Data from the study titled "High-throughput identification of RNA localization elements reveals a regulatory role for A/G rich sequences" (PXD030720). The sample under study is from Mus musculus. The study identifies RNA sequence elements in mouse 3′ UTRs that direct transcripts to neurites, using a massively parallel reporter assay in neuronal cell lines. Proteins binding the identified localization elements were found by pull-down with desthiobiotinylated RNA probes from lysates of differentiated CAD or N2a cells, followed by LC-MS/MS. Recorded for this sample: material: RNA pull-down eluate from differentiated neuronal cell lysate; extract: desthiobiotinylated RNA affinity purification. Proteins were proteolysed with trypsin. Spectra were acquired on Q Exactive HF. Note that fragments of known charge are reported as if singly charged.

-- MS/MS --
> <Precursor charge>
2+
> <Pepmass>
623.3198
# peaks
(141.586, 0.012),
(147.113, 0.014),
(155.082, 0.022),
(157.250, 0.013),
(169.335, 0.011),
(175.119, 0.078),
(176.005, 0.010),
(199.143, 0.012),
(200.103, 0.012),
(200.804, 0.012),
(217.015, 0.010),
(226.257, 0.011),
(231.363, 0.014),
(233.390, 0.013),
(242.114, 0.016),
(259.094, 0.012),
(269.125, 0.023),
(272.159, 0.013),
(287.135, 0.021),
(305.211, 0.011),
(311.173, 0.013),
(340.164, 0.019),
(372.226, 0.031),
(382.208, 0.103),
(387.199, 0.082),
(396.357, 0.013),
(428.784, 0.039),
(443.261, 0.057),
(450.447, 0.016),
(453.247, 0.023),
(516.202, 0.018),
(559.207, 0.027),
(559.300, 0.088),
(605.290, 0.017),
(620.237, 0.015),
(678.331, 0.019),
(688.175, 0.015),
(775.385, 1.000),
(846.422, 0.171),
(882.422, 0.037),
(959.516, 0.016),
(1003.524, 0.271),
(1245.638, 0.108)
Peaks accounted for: 175.119 is y1 +R | 387.199 is y3 +PD | 678.331 is y6 +GPH | 775.385 is y7 +P | 846.422 is y8 +A | 200.103 is b3 +AGA | 287.135 is b4 +S | 269.125 is b4-H2O | 382.208 is b5-H2O | 453.247 is b6-H2O | 1245.638 is p | 155.082 is int. PG | 272.159 is int. ASL
ID: AGASLAPGPHPDR (firm, 99%)
Monoisotopic mass: 1244.6262 Da
Explained intensity: 66%
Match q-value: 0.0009
Protein: MAP7 domain-containing protein 1 (Map7d1, A2AJI0)
Protein's organism: Mus musculus
Order not shown by the fragments: A1-A3, G8-H10, P11-D12